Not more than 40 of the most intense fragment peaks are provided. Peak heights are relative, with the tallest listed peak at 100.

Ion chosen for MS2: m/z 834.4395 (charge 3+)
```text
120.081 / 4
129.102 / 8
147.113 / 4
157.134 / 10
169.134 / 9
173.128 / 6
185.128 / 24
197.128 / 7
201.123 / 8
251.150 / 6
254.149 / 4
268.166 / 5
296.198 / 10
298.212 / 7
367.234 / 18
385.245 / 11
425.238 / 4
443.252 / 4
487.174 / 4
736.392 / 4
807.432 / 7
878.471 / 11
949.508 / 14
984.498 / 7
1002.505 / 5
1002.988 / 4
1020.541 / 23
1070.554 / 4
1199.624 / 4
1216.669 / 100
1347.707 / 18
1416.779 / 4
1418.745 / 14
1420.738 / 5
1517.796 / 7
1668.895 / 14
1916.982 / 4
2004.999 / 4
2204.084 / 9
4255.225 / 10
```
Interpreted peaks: 147.113 = y1 +K, 736.392 = y6, 807.432 = y7 +A, 878.471 = y8 +A, 949.508 = y9 +A, 1020.541 = y10 +A, 1216.669 = y12 +PV, 1347.707 = y13 +M, 1418.745 = y14 +A, 1517.796 = y15 +V, 1002.505 = y20++, 2204.084 = y22 +SL, 185.128 = b2 +LA, 298.212 = b3 +L, 385.245 = b4 +S, 984.498 = b10, 129.102 = y1-H2O, 367.234 = b4-H2O, 157.134 = a2, 169.134 = int. PV-CO, 173.128 = int. LS-CO, 197.128 = int. PV, 201.123 = int. LS, 268.166 = int. PVA, 120.081 = imm F
Candidate: LALSLGDENAVAMPVAAAANEAFKK [very high, 99%]
PTMs: none
Chemical formula: C110H181N29O35S
Precursor error: -1.2 ppm
Share of listed intensity explained: 80%
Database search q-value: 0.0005
Order taken from the database: L1-A2, G6-A10, P14-V15, N20-K24

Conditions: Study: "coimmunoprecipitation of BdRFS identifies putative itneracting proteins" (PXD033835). Sample species: Brachypodium distachyon. Cleavage enzyme: trypsin. Instrument of acquisition: Q Exactive HF. Charge deconvolution was applied to those fragments whose charge was readable.